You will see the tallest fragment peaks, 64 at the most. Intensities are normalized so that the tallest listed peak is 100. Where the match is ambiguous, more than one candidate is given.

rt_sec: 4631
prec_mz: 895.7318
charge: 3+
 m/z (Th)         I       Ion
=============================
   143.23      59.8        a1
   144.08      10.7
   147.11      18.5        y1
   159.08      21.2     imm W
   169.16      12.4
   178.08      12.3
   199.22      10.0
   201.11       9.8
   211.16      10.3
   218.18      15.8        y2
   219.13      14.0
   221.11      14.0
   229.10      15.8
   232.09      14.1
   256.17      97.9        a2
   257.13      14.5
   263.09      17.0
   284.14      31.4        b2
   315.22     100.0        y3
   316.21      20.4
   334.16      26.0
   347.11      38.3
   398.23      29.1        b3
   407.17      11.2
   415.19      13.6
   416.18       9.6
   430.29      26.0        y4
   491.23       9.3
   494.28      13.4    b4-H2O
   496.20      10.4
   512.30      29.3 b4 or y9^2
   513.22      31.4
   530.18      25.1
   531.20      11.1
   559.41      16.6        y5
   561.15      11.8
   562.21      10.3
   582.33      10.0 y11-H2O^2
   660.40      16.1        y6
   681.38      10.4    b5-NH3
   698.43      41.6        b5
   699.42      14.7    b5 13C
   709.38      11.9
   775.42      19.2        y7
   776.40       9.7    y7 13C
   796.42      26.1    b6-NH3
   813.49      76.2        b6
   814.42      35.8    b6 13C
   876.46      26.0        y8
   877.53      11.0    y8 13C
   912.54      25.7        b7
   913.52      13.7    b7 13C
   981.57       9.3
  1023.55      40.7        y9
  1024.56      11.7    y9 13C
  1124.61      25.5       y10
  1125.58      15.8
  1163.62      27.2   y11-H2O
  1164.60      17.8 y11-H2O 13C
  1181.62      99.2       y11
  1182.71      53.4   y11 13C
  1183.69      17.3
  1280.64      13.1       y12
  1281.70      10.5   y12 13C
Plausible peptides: {"[+57.0215]-LLNNWDVC[+57.0215]ADM[+15.9949]VGTFTDTEDPAK": "70%", "other": "30%"}
Observed mass: 2684.174 Da

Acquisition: The digest was prepared with trypsin. Fragmentation | HCD. Low-resolution MS/MS; allow 0.5 m/z on fragment masses.